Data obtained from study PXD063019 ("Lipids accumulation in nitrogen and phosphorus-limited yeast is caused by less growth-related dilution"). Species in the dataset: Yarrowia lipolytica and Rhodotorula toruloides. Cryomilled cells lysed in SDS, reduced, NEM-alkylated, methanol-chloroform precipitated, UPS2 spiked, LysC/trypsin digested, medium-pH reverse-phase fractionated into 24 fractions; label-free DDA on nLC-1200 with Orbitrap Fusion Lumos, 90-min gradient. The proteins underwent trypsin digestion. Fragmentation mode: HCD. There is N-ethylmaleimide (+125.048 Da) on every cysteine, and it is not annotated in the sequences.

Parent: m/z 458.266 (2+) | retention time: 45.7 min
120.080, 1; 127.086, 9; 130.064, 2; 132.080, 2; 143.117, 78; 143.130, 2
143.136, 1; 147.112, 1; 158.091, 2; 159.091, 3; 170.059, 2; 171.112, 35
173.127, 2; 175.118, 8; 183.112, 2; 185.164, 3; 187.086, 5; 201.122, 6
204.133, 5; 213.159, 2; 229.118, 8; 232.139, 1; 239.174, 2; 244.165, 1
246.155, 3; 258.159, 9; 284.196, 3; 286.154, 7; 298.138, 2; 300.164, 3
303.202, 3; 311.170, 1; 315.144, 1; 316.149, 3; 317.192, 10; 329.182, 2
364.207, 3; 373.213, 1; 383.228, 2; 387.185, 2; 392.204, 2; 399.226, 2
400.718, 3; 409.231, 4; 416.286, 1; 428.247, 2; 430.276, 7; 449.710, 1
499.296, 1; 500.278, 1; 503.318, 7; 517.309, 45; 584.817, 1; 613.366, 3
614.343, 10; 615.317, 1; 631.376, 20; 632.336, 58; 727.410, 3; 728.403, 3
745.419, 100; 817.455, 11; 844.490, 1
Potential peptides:
#1 AVLDSLAAR	99%
Bond coverage: 8 of 8
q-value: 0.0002
Precursor neutral mass: 914.517 Da
Matched peaks:
143.117 a2+
158.091 y1-NH3+
171.112 b2+
173.127 int(SL-CO)
175.118 y1+
183.112 int(SL-H2O)
185.164 int(VL-CO)
201.122 int(SL)
213.159 int(VL)
229.118 int(LD)
246.155 y2+
284.196 b3+
298.138 int(LDS-H2O)
300.164 y3-NH3+
316.149 int(LDS)
317.192 y3+
364.207 y7-H2O++
373.213 y7++
387.185 int(DSLA)
399.226 b4+
430.276 y4+
499.296 y5-H2O+
500.278 y5-NH3+
517.309 y5+
632.336 y6+
727.410 y7-H2O+
745.419 y7+
844.490 y8+
Likely interfering peptide: VWQSLVGK/2 at m/z 458.77, with y1+ 147.112, y2+ 204.133, b2+ 286.154, y3+ 303.202, y4+ 416.286, y5+ 503.318, y6+ 631.376, y7+ 817.455